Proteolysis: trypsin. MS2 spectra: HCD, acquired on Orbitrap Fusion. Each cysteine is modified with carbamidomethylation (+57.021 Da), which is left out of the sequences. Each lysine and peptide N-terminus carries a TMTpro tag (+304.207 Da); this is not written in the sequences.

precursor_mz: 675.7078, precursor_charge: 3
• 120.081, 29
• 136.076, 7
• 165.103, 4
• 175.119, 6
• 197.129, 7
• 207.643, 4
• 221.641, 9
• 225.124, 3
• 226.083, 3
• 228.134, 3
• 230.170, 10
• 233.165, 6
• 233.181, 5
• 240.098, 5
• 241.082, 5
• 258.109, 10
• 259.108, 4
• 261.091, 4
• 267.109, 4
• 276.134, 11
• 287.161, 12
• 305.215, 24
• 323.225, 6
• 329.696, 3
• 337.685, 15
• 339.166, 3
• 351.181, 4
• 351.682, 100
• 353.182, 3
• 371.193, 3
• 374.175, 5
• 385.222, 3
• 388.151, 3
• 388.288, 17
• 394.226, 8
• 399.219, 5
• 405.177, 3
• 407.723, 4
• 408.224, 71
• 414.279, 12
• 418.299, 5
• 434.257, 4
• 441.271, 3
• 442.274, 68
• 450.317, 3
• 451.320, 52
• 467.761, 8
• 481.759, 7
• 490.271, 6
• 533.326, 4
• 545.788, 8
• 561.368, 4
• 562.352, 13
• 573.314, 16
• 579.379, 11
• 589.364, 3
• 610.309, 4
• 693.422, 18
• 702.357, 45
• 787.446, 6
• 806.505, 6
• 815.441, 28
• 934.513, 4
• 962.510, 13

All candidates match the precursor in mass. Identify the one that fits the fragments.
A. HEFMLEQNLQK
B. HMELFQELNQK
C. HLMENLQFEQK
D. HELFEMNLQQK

Candidate B, HMELFQELNQK. The counts of b and y ions that match are 8 for A, 16 for B, 6 for C and 4 for D.

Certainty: confident, 99%
Assignments:
y1 451.320
y2 579.379
y3 693.422
y4 806.505
b1 442.274
b1^2 221.641
b2 573.314
b2^2 287.161
b3 702.357
b3^2 351.682
b4 815.441
b4^2 408.224
b5 962.510
b5^2 481.759
b6^2 545.788
b7^2 610.309
y2-H2O 561.368
y2-NH3 562.352
b4-H2O^2 399.219
a1 414.279
a4 787.446
a5 934.513
LN internal 228.134
QE-H2O internal 240.098
QE internal 258.109
ME internal 261.091
FQ internal 276.134
QEL-H2O internal 353.182
QEL internal 371.193
MEL internal 374.175
FQE internal 405.177
immonium F 120.081
whole tag 305.215